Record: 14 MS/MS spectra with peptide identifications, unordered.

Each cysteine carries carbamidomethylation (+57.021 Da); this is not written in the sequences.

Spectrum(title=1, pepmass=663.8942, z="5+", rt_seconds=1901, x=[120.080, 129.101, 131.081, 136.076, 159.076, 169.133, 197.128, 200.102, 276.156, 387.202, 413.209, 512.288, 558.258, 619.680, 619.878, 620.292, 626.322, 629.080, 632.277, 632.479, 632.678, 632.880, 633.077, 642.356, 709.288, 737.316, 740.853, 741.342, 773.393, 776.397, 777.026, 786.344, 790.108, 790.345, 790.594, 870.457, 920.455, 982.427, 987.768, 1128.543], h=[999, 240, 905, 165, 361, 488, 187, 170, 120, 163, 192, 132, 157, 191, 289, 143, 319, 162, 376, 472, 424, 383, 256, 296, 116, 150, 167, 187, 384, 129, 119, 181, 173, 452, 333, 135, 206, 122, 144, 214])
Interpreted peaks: y(2) = 276.156 | y(3) = 413.209 | y(4) = 512.288 | y(5) = 626.322 | y(6) = 773.393 | y(6)++ = 387.202 | y(7) = 920.455 | y(24)+++ = 987.768 | y(26)^5 = 632.277 | b(2) = 159.076 | y(1)-H2O = 129.101 | a(2) = 131.081 | imm F = 120.080 | y(26)^5 iso1 = 632.479 | y(26)^5 iso2 = 632.678 | y(26)^5 iso3 = 632.880
Best hit: SAPVDEM[+15.9949]NQDQKDM[+15.9949]ESDKDSLFFNVHEK [90%]
Calculated monoisotopic mass: 3314.4344 Da; Source protein: Vitellogenin-5 (vit-5, P06125); Position in protein: 149-176

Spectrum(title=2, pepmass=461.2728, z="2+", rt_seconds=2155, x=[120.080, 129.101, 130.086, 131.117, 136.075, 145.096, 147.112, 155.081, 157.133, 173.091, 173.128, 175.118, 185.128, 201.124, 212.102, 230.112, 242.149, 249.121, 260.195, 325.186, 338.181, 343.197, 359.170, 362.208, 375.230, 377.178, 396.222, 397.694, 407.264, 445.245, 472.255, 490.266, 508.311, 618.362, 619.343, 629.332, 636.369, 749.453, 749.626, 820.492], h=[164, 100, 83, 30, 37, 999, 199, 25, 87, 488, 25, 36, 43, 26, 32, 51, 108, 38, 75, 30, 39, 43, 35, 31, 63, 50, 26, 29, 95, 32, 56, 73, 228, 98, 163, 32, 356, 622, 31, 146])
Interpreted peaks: y(1) = 147.112 | y(2) = 260.195 | y(3) = 407.264 | y(4) = 508.311 | y(5) = 636.369 | y(6) = 749.453 | y(6)++ = 375.230 | y(7) = 820.492 | b(2) = 173.091 | y(1)-H2O = 129.101 | y(1)-NH3 = 130.086 | y(5)-H2O = 618.362 | y(5)-NH3 = 619.343 | b(2)-H2O = 155.081 | b(4)-H2O = 396.222 | a(2) = 145.096 | int(AI-CO) = 157.133 | int(AI) = 185.128 | int(QT-H2O) = 212.102 | int(QT) = 230.112 | int(IQ) = 242.149 | int(TF) = 249.121 | int(IQT-H2O) = 325.186 | int(IQT) = 343.197 | int(QTF-H2O) = 359.170 | int(TFI) = 362.208 | int(QTF) = 377.178 | int(IQTF) = 490.266 | imm F = 120.080
Best hit: TAIQTFIK [99%]
Calculated monoisotopic mass: 920.5331 Da; Source protein: Nonsense-mediated mRNA decay factor SMG8 (smg-8, O62301); Position in protein: 333-340

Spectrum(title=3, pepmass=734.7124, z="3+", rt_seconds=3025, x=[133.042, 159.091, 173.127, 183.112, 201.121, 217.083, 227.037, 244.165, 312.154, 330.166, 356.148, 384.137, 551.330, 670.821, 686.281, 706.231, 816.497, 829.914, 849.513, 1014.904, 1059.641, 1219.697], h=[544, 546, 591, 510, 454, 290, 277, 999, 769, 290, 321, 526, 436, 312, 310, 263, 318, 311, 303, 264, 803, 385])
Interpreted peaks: y(2) = 244.165 | y(7) = 849.513 | y(9) = 1059.641 | y(10) = 1219.697 | y(13)++ = 829.914 | b(2) = 201.121 | b(3) = 330.166 | b(2)-H2O = 183.112 | b(3)-H2O = 312.154 | a(2) = 173.127 | int(SE) = 217.083 | imm C(cam) = 133.042
Best hit: ISELTYEM[+15.9949]CPLLIEHIPK [90%]
Calculated monoisotopic mass: 2201.1112 Da; Source protein: Vacuolar protein sorting-associated protein 18 homolog (vps-18, Q23194); Position in protein: 615-632

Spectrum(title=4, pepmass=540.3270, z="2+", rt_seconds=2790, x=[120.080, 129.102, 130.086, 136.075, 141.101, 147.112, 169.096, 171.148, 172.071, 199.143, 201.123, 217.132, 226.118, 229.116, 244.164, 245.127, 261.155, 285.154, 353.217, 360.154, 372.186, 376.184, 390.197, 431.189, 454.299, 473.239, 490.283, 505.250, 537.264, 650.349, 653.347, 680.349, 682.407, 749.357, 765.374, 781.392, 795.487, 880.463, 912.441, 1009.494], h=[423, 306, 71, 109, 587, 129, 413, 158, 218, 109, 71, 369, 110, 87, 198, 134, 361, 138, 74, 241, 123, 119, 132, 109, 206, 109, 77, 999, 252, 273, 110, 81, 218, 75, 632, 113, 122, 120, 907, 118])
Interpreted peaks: y(1) = 147.112 | y(2) = 244.164 | y(4) = 454.299 | y(6) = 682.407 | y(7) = 795.487 | b(2) = 172.071 | b(3) = 285.154 | y(1)-H2O = 129.102 | y(1)-NH3 = 130.086
Best hit: GNLILDPLPK [90%]
Calculated monoisotopic mass: 1078.6386 Da; Source protein: Probable cleavage and polyadenylation specificity factor subunit 2 (cpsf-2, O17403); Position in protein: 756-765

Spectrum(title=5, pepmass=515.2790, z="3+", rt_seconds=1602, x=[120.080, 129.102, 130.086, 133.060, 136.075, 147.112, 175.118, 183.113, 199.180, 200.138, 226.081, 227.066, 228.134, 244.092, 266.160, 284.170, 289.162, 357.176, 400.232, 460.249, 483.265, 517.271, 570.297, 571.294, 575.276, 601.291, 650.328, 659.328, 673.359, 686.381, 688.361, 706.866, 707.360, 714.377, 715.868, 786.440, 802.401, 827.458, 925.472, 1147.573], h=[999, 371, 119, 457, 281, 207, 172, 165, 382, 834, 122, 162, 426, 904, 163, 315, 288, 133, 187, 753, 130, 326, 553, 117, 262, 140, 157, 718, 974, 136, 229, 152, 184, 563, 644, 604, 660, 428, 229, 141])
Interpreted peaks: y(1) = 147.112 | y(2) = 284.170 | y(4) = 483.265 | y(5) = 570.297 | y(11)++ = 659.328 | y(12)++ = 715.868 | b(6) = 714.377 | b(7) = 827.458 | y(1)-H2O = 129.102 | y(1)-NH3 = 130.086 | y(2)-H2O = 266.160 | y(11)-H2O++ = 650.328 | y(12)-H2O++ = 706.866 | y(12)-NH3++ = 707.360 | a(2) = 199.180 | a(6) = 686.381 | imm F = 120.080
Best hit: ILSRDELFSAQHK [99%]
Calculated monoisotopic mass: 1542.8154 Da; Source protein: RNA polymerase II subunit A C-terminal domain phosphatase (fcp-1, Q95QG8); Position in protein: 232-244

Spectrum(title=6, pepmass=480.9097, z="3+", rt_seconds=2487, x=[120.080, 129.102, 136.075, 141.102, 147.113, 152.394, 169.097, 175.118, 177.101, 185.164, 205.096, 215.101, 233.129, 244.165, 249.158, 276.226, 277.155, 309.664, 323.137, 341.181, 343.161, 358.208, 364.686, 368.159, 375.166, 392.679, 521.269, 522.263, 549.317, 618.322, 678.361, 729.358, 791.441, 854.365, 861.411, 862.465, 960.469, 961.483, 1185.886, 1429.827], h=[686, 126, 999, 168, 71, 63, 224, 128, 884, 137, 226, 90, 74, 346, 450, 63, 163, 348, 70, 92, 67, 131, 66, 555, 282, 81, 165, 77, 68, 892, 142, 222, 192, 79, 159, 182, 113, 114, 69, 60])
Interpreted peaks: y(1) = 147.113 | y(2) = 244.165 | y(3) = 358.208 | y(4) = 521.269 | y(5) = 618.322 | y(5)++ = 309.664 | y(7) = 861.411 | y(8) = 960.469 | b(2) = 205.096 | b(3) = 368.159 | y(1)-H2O = 129.102 | y(3)-NH3 = 341.181 | y(6)-NH3 = 729.358 | a(2) = 177.101 | int(VD) = 215.101 | int(YI-CO) = 249.158 | int(YI) = 277.155 | int(VDQ) = 343.161 | int(PYN) = 375.166 | imm F = 120.080 | imm Y = 136.075
Best hit: GFYIVDQPYNPK [99%]
Calculated monoisotopic mass: 1439.7085 Da; Source protein: glutamate--tRNA ligase (ears-1, Q23315); Position in protein: 675-686

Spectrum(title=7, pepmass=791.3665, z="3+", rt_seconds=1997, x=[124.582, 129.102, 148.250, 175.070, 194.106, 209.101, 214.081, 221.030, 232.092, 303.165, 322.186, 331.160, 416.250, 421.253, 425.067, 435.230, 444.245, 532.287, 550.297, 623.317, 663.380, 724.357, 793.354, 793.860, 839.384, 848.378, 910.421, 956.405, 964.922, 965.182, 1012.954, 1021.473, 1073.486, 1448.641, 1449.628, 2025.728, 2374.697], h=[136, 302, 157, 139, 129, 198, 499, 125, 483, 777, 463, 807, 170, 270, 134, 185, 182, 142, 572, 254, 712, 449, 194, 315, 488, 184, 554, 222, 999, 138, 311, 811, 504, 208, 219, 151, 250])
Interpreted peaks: y(3) = 435.230 | y(5) = 623.317 | y(6) = 724.357 | y(7) = 839.384 | y(8) = 910.421 | y(9) = 1073.486 | y(12) = 1448.641 | y(13)++ = 793.354 | y(17)++ = 964.922 | y(18)++ = 1021.473 | b(2) = 175.070 | b(3) = 232.092 | b(4) = 331.160 | b(5) = 444.245 | y(14)-H2O++ = 848.378 | y(17)-NH3++ = 956.405 | y(18)-NH3++ = 1012.954 | b(3)-H2O = 214.081 | a(4) = 303.165 | a(5) = 416.250 | y(13)++ iso1 = 793.860
Best hit: SSGVIGSAQHNNFYADTTSPYR [99%]
Calculated monoisotopic mass: 2371.0829 Da; Source protein: Ral GTPase-activating protein subunit alpha/beta N-terminal domain-containing protein (hgap-2, A0A1I6CM66); Position in protein: 634-655

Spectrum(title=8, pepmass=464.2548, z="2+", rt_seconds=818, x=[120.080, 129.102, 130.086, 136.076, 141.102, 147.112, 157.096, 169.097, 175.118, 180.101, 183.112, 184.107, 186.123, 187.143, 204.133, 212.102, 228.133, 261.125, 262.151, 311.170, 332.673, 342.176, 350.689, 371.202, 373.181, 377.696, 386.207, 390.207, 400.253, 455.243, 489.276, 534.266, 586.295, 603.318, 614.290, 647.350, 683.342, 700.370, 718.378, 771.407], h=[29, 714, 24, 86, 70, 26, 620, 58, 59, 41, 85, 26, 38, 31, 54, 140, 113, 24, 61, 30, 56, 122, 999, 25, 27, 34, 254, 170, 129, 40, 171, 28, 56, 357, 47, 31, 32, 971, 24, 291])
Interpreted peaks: y(1) = 175.118 | y(2) = 262.151 | y(3) = 390.207 | y(4) = 489.276 | y(5) = 603.318 | y(6) = 700.370 | y(6)++ = 350.689 | y(7) = 771.407 | y(7)++ = 386.207 | b(2) = 157.096 | b(3) = 228.133 | y(3)-NH3 = 373.181 | y(5)-NH3 = 586.295 | y(6)-NH3 = 683.342 | y(6)-NH3++ = 342.176 | y(7)-NH3++ = 377.696 | a(2) = 129.102 | precursor-H2O++ = 455.243 | int(AP-CO) = 141.102 | int(AP) = 169.097 | int(PN-CO) = 184.107 | int(PN) = 212.102 | int(PNV) = 311.170
Best hit: GVAPNVQSR [99%]
Calculated monoisotopic mass: 926.4934 Da; Source protein: Tubulin--tyrosine ligase-like protein 12 (ttll-12, Q09512); Position in protein: 593-601

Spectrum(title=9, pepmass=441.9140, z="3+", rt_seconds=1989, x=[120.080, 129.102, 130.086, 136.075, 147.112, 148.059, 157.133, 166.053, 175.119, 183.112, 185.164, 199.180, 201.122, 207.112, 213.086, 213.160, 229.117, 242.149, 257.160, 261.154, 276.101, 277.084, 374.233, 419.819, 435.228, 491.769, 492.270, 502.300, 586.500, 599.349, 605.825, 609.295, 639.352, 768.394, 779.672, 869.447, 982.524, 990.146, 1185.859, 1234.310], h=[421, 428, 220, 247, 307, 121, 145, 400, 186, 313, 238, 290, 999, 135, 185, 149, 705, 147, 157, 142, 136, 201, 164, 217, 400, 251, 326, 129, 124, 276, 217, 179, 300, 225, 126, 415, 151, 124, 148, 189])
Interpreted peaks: y(1) = 147.112 | y(2) = 261.154 | y(3) = 374.233 | y(4) = 502.300 | y(5) = 639.352 | y(6) = 768.394 | y(7) = 869.447 | y(7)++ = 435.228 | y(8) = 982.524 | y(8)++ = 491.769 | y(10)++ = 605.825 | b(2) = 229.117 | y(1)-H2O = 129.102 | y(1)-NH3 = 130.086 | a(2) = 201.122 | int(QL) = 242.149
Best hit: LDLLTEHQLNK [99%]
Calculated monoisotopic mass: 1322.7194 Da; Source protein: Tonsoku-like protein (tnsl-1, Q21117); Position in protein: 500-510

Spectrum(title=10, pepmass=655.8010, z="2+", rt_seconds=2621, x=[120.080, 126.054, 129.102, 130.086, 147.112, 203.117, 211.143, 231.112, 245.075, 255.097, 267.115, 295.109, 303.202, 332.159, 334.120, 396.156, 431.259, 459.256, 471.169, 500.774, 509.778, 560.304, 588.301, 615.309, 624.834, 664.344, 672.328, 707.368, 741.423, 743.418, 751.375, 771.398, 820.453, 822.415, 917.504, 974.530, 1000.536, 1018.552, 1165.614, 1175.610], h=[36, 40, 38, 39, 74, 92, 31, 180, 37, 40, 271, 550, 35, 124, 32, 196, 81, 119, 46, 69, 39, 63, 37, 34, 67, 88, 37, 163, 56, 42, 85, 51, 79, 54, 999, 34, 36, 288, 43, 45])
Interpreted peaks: y(1) = 147.112 | y(5) = 664.344 | y(6) = 751.375 | y(7) = 822.415 | y(1)-H2O = 129.102 | y(1)-NH3 = 130.086 | b(2)-H2O = 255.097 | b(4)-H2O = 471.169 | imm F = 120.080
Best hit: [+42.0106]-TEDTASPFCIK [90%]
Calculated monoisotopic mass: 1309.5860 Da; Source protein: Glycolipid transfer protein domain-containing protein (tag-296, A0A3P6NP42); Position in protein: 2-12

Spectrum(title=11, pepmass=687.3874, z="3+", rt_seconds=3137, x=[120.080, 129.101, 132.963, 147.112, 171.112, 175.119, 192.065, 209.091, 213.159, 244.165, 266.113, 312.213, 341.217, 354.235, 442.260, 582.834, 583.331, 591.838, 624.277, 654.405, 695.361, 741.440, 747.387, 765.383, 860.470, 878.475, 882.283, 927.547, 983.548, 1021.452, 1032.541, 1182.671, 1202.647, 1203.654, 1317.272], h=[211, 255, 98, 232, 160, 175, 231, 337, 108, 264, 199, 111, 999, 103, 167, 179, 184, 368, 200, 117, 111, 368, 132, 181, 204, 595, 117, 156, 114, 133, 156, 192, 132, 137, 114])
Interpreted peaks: y(1) = 147.112 | y(2) = 244.165 | y(3) = 341.217 | y(3)++ = 171.112 | y(4) = 442.260 | y(7) = 741.440 | y(9) = 927.547 | y(12) = 1182.671 | y(12)++ = 591.838 | b(7) = 765.383 | b(8) = 878.475 | b(10) = 1032.541 | b(17)++ = 860.470 | y(1)-H2O = 129.101 | y(12)-H2O++ = 582.834 | y(12)-NH3++ = 583.331 | b(7)-H2O = 747.387 | b(14)-NH3++ = 695.361 | int(VL) = 213.159 | imm F = 120.080
Best hit: KFTPFGSLPGTSVSVLTPPK [90%]
Calculated monoisotopic mass: 2059.1354 Da; Source protein: DNA-directed RNA polymerase subunit beta (rpc-2, Q27492); Position in protein: 298-317

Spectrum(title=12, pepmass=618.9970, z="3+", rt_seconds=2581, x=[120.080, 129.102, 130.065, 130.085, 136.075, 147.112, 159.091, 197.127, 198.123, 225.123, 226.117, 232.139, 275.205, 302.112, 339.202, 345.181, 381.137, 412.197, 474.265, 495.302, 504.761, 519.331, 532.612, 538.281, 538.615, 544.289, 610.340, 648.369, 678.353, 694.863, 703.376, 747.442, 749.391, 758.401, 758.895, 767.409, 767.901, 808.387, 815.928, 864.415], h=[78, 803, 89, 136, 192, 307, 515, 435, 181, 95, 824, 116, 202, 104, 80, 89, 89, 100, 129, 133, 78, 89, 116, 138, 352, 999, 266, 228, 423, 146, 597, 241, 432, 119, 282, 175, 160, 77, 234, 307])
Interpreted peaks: y(1) = 147.112 | y(2) = 275.205 | y(4) = 519.331 | y(5) = 648.369 | y(6) = 747.442 | y(8)++ = 495.302 | y(10)++ = 610.340 | y(11)++ = 703.376 | y(12)++ = 767.409 | y(13)++ = 815.928 | y(13)+++ = 544.289 | b(2) = 225.123 | y(1)-H2O = 129.102 | y(1)-NH3 = 130.085 | y(11)-NH3++ = 694.863 | y(12)-H2O++ = 758.401 | y(12)-NH3++ = 758.895 | a(2) = 197.127 | int(PQ-CO) = 198.123 | int(PQ) = 226.117 | int(LPQ) = 339.202 | int(PQW) = 412.197 | imm W = 159.091
Best hit: [-17.0265]-QLPQWTENKVEMIKK [99%]
Calculated monoisotopic mass: 1853.9710 Da; Source protein: Vitellogenin-6 (vit-6, P18948); Position in protein: 338-352

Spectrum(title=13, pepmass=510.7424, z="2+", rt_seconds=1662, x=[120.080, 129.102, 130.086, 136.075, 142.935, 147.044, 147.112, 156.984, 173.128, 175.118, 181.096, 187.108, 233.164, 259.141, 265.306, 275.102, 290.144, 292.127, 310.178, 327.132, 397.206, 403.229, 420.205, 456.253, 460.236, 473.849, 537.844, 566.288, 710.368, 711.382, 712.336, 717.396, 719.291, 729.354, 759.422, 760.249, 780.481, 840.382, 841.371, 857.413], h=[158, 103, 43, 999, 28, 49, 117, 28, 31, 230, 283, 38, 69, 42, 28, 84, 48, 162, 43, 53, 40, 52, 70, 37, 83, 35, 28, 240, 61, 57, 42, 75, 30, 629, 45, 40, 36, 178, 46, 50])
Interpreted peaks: y(1) = 175.118 | y(2) = 290.144 | y(3) = 403.229 | y(4) = 566.288 | y(5) = 729.354 | y(6) = 857.413 | b(2) = 292.127 | y(5)-NH3 = 712.336 | y(6)-NH3 = 840.382 | y(6)-H2O++ = 420.205 | b(2)-NH3 = 275.102 | int(YY) = 327.132 | imm Y = 136.075
Best hit: YQYYLDR [99%]
Calculated monoisotopic mass: 1019.4712 Da; Source protein: Protein RER1 homolog (rer-1, P52879); Position in protein: 23-29

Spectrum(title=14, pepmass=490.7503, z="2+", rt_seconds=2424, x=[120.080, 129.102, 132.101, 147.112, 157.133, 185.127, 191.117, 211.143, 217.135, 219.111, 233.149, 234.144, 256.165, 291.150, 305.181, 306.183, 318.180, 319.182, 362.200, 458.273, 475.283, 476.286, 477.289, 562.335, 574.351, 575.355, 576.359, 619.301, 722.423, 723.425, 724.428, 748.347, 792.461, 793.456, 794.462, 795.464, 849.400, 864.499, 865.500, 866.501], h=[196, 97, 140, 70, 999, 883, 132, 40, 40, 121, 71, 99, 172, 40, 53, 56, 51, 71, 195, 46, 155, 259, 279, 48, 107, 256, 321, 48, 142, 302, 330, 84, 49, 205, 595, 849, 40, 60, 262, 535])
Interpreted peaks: y(1) = 132.101 | y(2) = 233.149 | b(5) = 619.301 | b(6) = 748.347 | b(7) = 849.400 | imm F = 120.080
Best hit: KLDFDETL [90%]
Calculated monoisotopic mass: 979.4862 Da; Source protein: BUB1 N-terminal domain-containing protein (san-1, O02053); Position in protein: 383-390

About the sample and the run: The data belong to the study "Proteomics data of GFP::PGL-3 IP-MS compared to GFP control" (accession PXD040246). The sample was obtained from Caenorhabditis elegans. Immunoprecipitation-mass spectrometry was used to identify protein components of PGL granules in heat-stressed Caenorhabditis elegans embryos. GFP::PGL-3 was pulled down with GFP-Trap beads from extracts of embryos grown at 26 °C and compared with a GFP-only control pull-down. Peptides were produced with trypsin as the protease. Instrument = Orbitrap Exploris 480; fragmentation = HCD.